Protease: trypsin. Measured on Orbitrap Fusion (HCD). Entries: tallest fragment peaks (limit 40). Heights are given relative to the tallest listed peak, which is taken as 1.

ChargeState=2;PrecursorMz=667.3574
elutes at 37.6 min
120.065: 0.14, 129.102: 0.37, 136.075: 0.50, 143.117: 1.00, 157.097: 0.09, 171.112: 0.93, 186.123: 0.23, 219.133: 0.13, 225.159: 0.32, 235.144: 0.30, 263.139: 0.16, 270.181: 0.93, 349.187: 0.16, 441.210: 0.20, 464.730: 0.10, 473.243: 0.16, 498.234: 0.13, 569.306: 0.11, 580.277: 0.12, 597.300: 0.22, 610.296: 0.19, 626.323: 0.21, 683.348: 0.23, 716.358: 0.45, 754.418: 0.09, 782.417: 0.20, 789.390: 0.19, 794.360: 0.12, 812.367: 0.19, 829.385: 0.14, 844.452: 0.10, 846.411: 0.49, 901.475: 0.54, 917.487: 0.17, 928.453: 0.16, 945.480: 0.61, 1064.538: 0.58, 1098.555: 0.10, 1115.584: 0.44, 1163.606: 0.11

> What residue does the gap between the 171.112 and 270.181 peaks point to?
Measured gap 99.069 versus residue mass 99.068: a match to valine (V).

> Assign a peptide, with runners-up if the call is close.
GIVYGKPTNQGVT [very high]

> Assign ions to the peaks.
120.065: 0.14 [y1], 129.102: 0.37 [internal-GV-CO], 136.075: 0.50 [imm. Y], 143.117: 1.00 [a2], 157.097: 0.09 [internal-GV], 171.112: 0.93 [b2], 186.123: 0.23 [internal-GK], 219.133: 0.13 [y2], 225.159: 0.32 [unassigned], 235.144: 0.30 [internal-VY-CO], 263.139: 0.16 [internal-VY], 270.181: 0.93 [b3], 349.187: 0.16 [internal-YGK], 441.210: 0.20 [internal-PTNQ], 464.730: 0.10 [unassigned], 473.243: 0.16 [unassigned], 498.234: 0.13 [internal-PTNQG], 569.306: 0.11 [unassigned], 580.277: 0.12 [unassigned], 597.300: 0.22 [internal-PTNQGV], 610.296: 0.19 [unassigned], 626.323: 0.21 [unassigned], 683.348: 0.23 [unassigned], 716.358: 0.45 [y7], 754.418: 0.09 [unassigned], 782.417: 0.20 [unassigned], 789.390: 0.19 [unassigned], 794.360: 0.12 [unassigned], 812.367: 0.19 [unassigned], 829.385: 0.14 [unassigned], 844.452: 0.10 [y8], 846.411: 0.49 [unassigned], 901.475: 0.54 [y9], 917.487: 0.17 [unassigned], 928.453: 0.16 [unassigned], 945.480: 0.61 [unassigned], 1064.538: 0.58 [y10], 1098.555: 0.10 [b11-NH3], 1115.584: 0.44 [b11], 1163.606: 0.11 [y11]

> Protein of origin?
Large ribosomal subunit protein eL15z (RPL15A, O23515), residues 78 to 90; it is shared, with other genes numbering 2.